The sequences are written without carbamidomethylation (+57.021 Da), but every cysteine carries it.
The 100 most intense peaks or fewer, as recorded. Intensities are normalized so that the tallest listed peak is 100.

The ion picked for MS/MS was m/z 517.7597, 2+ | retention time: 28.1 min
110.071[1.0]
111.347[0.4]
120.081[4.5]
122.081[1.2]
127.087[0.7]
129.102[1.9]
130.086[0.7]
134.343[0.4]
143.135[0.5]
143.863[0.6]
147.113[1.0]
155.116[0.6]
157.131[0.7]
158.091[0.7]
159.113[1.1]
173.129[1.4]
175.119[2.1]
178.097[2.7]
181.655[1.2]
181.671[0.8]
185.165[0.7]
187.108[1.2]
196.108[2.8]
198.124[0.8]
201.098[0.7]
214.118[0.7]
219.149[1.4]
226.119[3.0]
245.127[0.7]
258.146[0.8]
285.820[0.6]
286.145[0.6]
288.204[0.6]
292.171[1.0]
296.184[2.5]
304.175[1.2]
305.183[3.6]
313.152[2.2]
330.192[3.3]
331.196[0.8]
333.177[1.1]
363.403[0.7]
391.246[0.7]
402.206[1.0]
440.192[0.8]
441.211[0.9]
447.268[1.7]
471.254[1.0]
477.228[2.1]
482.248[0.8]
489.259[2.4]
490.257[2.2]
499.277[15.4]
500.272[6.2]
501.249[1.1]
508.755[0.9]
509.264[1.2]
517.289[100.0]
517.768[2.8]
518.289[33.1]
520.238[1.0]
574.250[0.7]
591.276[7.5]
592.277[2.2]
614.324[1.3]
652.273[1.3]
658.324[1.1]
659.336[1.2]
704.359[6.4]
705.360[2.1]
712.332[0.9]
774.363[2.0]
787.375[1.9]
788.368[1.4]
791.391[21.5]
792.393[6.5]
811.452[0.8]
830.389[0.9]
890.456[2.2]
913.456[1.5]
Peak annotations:
129.102  y1-H2O
130.086  y1-NH3
147.113  y1
226.119  b3-H2O
258.146  y2-H2O
313.152  b4-H2O
333.177  y3
477.228  y5
508.755  precursor-H2O++
574.250  y6-NH3
591.276  y6
592.277  y6 13C
704.359  y7
705.360  y7 13C
774.363  y8-NH3
791.391  y8
792.393  y8 13C
890.456  y9
Best hit: GSVSINSGGEK (high)
Molecular formula: C41H71N13O18 | Mass error: +0.8 ppm | Explained intensity: 22% | Backbone bonds with an ion: 7 of 10 | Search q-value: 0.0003

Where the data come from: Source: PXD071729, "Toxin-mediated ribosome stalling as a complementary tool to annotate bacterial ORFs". Organism(s): Mycobacterium tuberculosis H37Rv. Digestion: trypsin. Instrument: Orbitrap Eclipse.